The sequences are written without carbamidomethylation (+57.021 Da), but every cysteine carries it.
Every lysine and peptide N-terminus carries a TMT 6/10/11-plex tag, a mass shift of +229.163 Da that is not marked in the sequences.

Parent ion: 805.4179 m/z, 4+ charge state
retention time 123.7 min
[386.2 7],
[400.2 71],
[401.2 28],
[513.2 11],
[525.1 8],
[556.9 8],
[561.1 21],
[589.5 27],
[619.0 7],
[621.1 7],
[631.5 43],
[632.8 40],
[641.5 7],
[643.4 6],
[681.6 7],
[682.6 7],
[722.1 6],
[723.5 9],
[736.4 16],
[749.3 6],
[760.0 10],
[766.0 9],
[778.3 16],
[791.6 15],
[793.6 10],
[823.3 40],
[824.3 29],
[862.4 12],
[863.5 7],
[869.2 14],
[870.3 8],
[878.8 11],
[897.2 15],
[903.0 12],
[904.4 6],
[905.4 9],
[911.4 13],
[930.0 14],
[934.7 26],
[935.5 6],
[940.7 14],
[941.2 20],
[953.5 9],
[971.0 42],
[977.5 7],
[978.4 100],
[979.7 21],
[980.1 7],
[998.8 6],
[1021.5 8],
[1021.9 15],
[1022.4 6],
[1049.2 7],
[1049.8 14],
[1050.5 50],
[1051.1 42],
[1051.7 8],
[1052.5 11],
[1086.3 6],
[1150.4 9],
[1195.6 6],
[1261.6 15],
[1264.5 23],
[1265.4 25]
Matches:
#1 YELTSPEAGSPPILATTPIFDM(ox)ELPQR, probability 99%
Modified residues: oxidation on M22
Theoretical neutral mass: 3217.6420 Da
Precursor mass error: +0.2 ppm
Matched intensity: 43%
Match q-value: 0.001
Neutral mass: 3217.642 Da
Annotation:
400.2 y3
513.2 y4
631.5 y10^2
632.8 b10^2
736.4 b4
823.3 b5
878.8 b15^2
904.4 y7
978.4 y17^2
979.7 b17^2
1021.9 y18^2
1050.5 y19^2
1150.4 y21^2
1261.6 y10
1264.5 b10

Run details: The sample originates from Paulinella chromatophora. Bead-beating lysis, differential centrifugation into 10 fractions plus lysate; protein aggregation capture with trypsin digestion; TMT 11-plex labelling and pooling; 8 peptide fractions by BioSPE PepFrac tips; Orbitrap Fusion Lumos. Sample details: material: cells; channels: 10 differential centrifugation fractions plus whole cell lysate. enzyme=trypsin. The measurements used Orbitrap Fusion Lumos as the mass spectrometer and CID for fragmentation. Fragments were measured at unit resolution, so match them within 0.5 m/z.